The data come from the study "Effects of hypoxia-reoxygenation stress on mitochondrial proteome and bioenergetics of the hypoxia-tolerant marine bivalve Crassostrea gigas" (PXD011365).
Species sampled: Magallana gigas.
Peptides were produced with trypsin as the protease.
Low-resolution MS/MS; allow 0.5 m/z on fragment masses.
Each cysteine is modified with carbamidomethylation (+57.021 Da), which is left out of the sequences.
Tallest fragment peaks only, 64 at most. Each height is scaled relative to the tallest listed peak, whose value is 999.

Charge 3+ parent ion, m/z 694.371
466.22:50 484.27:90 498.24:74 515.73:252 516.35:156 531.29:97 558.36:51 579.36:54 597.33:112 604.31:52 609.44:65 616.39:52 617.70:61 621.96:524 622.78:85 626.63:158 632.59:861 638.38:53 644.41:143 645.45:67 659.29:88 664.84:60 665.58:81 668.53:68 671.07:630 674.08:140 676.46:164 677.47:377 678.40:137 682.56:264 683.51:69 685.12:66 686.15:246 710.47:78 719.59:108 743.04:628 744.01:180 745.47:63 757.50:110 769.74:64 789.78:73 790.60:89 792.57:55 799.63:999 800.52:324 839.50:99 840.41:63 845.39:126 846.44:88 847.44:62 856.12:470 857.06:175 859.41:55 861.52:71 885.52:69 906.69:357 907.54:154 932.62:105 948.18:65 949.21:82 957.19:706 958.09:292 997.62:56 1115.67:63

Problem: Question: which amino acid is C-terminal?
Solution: K = lysine.

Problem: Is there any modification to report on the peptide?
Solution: No modifications to list.

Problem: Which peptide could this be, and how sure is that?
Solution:
  APTTLLLEPDGKFAEFGFK, very strong

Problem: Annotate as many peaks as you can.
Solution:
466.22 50 b5-H2O
484.27 90 b5
498.24 74 y4
515.73 252 y9^2+
516.35 156 ?
531.29 97 ?
558.36 51 ?
579.36 54 b6-H2O
597.33 112 b6
604.31 52 ?
609.44 65 ?
616.39 52 ?
617.70 61 ?
621.96 524 y11^2+
622.78 85 ?
626.63 158 ?
632.59 861 ?
638.38 53 ?
644.41 143 ?
645.45 67 ?
659.29 88 ?
664.84 60 ?
665.58 81 ?
668.53 68 ?
671.07 630 y18^3+
674.08 140 ?
676.46 164 ?
677.47 377 ?
678.40 137 ?
682.56 264 ?
683.51 69 ?
685.12 66 ?
686.15 246 ?
710.47 78 b7
719.59 108 ?
743.04 628 y13^2+
744.01 180 ?
745.47 63 ?
757.50 110 ?
769.74 64 ?
789.78 73 ?
790.60 89 y14-H2O^2+
792.57 55 b15^2+
799.63 999 y14^2+
800.52 324 ?
839.50 99 b8
840.41 63 b8 M+1
845.39 126 y7
846.44 88 y7 M+1
847.44 62 ?
856.12 470 y15^2+
857.06 175 ?
859.41 55 ?
861.52 71 ?
885.52 69 ?
906.69 357 y16^2+
907.54 154 ?
932.62 105 ?
948.18 65 ?
949.21 82 ?
957.19 706 y17^2+
958.09 292 ?
997.62 56 ?
1115.67 63 ?

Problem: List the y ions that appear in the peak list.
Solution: y4, y7, y9, y11, y13, y14, y15, y16, y17 and y18.

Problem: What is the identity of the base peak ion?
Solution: m/z: 799.63 | Ion: y14^2+ | Description: the last 14 residues (LLEPDGKFAEFGFK), charge 2+

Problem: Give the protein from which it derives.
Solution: Heat shock 70 kDa protein 12B (A0A8W8L1B7), residues 76 to 94.

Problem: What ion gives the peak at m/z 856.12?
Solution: m/z 856.12 is identified as y15^2+, representing the last 15 residues (LLLEPDGKFAEFGFK), charge 2+.